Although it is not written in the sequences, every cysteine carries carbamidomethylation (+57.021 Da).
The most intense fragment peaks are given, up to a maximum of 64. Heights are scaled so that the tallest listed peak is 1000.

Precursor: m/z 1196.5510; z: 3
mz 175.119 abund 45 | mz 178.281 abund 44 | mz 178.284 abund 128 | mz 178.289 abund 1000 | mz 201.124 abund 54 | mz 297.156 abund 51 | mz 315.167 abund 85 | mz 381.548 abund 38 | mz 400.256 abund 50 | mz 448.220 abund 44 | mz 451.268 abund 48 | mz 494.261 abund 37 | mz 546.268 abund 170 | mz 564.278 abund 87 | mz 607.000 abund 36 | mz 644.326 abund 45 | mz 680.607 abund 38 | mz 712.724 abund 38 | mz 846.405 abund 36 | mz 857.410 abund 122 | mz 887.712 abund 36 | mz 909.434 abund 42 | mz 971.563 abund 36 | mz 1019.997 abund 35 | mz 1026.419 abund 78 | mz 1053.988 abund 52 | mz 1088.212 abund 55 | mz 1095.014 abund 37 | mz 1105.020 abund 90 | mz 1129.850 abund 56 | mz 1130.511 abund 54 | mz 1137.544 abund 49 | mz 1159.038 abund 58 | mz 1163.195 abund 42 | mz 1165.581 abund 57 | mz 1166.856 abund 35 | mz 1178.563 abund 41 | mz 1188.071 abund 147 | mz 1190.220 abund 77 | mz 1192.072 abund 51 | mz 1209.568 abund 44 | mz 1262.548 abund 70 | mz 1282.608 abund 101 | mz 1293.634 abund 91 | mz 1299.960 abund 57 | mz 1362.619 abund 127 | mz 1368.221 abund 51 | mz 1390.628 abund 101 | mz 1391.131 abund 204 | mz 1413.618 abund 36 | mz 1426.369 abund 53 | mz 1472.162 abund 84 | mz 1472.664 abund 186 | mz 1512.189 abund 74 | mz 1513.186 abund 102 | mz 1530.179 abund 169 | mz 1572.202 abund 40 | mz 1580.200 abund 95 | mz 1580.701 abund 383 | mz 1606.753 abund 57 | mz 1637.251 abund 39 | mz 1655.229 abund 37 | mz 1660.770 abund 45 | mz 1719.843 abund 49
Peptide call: unidentified
Measured neutral mass: 3586.631 Da

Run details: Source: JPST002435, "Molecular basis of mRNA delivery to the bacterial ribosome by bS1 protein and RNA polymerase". Sample organism: Escherichia coli. Enzyme used for proteolysis: trypsin. The instrument in this experiment was Orbitrap Fusion Lumos; ions were fragmented by HCD.